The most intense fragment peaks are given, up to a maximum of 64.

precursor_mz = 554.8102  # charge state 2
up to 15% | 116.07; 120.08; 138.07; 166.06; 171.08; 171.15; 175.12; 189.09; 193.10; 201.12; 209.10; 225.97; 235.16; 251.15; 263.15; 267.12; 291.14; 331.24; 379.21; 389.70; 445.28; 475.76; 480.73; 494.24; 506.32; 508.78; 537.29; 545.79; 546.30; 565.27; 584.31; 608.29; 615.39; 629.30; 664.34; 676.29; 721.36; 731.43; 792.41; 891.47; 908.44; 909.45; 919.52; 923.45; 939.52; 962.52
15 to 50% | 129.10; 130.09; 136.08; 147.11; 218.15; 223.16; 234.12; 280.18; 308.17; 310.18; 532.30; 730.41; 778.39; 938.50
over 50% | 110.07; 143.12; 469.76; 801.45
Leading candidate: (+57.02)-LHADAVNLAK (0.80) / something else (0.20)
Peaks accounted for: 110.07: H immonium; 129.10: y1-H2O; 130.09: y1-NH3; 143.12: a1; 147.11: y1; 201.12: y2-NH3; 209.10: internal HA; 218.15: y2; 280.18: a2; 308.17: b2; 331.24: y3; 379.21: b3; 389.70: b7²⁺; 445.28: y4; 469.76: y9²⁺; 494.24: b4; 546.30: p-NH3²⁺; 565.27: b5; 615.39: y6; 664.34: b6; 730.41: y7; 778.39: b7; 801.45: y8; 891.47: b8; 938.50: y9; 962.52: b9

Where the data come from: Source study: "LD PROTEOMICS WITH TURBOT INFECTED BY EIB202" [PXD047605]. Origin (species): Scophthalmus maximus. The digest was prepared with trypsin. Setup: Q Exactive HF, HCD.